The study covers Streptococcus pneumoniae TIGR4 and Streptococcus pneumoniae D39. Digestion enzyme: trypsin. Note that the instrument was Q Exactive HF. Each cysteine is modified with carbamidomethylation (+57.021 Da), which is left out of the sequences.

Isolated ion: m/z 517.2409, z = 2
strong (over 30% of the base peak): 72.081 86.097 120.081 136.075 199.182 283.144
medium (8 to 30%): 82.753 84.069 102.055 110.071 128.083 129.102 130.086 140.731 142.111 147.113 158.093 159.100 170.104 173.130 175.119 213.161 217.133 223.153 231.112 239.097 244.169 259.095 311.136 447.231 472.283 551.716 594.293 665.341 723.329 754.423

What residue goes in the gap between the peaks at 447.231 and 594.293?
The spacing comes out at 147.062. That corresponds to phenylalanine (F), residue mass 147.068.

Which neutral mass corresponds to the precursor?
Result 1032.467 Da; calc: (m/z − 1.00728) × 2.

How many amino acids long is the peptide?
It contains 8 residues.

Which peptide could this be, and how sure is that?
FYEFQSGR, 0.98

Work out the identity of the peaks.
imm(F) at 120.081; imm(Y) at 136.075; a(2) at 283.144; y(1) at 175.119; y(5) at 594.293; y(6) at 723.329; imm(E) at 102.055; y(1)-NH3 at 158.093; y(4) at 447.231; b(2) at 311.136